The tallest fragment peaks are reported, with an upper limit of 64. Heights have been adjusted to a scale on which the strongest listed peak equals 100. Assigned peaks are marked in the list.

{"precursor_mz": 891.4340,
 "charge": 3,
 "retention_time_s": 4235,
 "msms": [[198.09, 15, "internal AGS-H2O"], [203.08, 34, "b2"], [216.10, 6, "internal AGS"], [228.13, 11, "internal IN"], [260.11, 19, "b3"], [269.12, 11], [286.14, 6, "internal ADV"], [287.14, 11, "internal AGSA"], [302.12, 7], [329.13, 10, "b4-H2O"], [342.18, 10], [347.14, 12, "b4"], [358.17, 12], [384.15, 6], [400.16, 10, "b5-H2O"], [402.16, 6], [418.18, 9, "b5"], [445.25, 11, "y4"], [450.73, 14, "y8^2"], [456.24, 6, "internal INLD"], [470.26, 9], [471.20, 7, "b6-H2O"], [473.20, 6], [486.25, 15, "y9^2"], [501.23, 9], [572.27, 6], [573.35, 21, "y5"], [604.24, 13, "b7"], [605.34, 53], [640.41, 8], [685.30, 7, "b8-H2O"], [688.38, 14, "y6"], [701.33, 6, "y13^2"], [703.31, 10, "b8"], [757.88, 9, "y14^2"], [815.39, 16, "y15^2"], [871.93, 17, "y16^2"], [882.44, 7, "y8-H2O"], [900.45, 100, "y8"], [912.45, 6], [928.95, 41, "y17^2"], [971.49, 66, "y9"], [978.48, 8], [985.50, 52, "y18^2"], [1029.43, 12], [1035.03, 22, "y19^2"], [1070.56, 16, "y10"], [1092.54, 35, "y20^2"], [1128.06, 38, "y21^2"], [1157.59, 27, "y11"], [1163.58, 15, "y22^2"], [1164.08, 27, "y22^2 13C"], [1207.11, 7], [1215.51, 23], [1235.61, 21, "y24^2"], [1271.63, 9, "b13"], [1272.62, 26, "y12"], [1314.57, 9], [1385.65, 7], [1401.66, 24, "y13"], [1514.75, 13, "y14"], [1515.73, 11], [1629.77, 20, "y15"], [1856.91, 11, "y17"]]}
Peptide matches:
#1 MAGSAADVINLDLEDSVAPDDKAQAR: 99%
Molecular formula: C110H182N32O43S; Theoretical neutral mass: 2671.2759 Da; Precursor error: +1.6 ppm; Bond coverage: 20 of 25; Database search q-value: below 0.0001; Protein match: Citrate (Pro-3S)-lyase (Pden_0799, A1B067); Location: 54-79; Observed mass: 2671.280 Da; Residues whose order the peaks leave open: M1-A2, P19-D20, A23-R26

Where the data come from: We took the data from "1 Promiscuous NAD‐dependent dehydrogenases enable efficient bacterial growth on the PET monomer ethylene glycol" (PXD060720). Organism of origin: Paracoccus denitrificans SD1. Recorded for this sample: material: cells. Digestion enzyme: trypsin. Tandem mass spectra were obtained on Orbitrap Exploris 480 by means of HCD fragmentation.